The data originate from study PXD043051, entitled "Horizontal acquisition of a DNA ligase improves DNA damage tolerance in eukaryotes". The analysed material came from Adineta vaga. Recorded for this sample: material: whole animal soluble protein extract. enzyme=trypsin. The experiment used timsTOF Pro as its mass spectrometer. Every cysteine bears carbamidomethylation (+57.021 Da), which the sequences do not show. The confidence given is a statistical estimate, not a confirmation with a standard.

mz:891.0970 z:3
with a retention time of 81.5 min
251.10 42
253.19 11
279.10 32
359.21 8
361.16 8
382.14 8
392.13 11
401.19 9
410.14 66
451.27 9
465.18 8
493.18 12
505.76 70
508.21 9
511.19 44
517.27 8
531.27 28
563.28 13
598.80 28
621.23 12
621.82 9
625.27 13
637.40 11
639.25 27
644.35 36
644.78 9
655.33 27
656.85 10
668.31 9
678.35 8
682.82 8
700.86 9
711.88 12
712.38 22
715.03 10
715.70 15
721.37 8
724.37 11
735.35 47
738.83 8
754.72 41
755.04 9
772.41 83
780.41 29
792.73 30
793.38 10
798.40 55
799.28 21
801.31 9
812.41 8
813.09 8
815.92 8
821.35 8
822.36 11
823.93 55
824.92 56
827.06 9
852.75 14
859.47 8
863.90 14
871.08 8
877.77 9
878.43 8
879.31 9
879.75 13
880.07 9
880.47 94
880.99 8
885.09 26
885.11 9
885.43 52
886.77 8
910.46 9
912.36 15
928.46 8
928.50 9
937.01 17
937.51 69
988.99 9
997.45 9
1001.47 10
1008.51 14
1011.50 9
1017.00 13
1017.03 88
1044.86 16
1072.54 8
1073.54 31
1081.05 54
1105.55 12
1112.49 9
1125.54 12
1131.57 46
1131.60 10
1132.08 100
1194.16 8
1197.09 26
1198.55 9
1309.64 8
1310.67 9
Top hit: DYMTQCILSHILADTHQINQNR - 85%; alternatively something else - 15%
Mods: only the fixed ones
Elemental formula: C112H179N35O37S2
Monoisotopic mass: 2670.2643 Da
Precursor mass error: +1.8 ppm
Intensity explained: 65%
Cleavages seen: 17 of 21
Observed mass: 2670.269 Da
Stretches of unproven order: T15-H16, N19-R22
Fragment matches: a2 (251.10); b2 (279.10); int MTQ (361.16); a3 (382.14); b3-H2O (392.13); b3 (410.14); int ILSH (451.27); b4-H2O (493.18); y8(2+) (505.76); b4 (511.19); y4 (531.27); y9(2+) (563.28); y10(2+) (598.80); b5-H2O (621.23); b10(2+) (625.27); b5 (639.25); y5 (644.35); y11(2+) (655.33); y12(2+) (711.88); y19(3+) (754.72); y6 (772.41); y13(2+) (780.41); y20(3+) (798.40); b6 (799.28); y14(2+) (823.93); y21(3+) (852.75); y15(2+) (880.47); p-H2O(3+) (885.09); p-NH3(3+) (885.43); b7 (912.36); y16-NH3(2+) (928.50); y16(2+) (937.01); y17-NH3(2+) (1008.51); y17(2+) (1017.03); y18-NH3(2+) (1072.54); y18(2+) (1081.05); b9 (1112.49); y9 (1125.54); y19(2+) (1131.57); y19(2+)+i (1132.08); y20(2+) (1197.09); y11 (1309.64)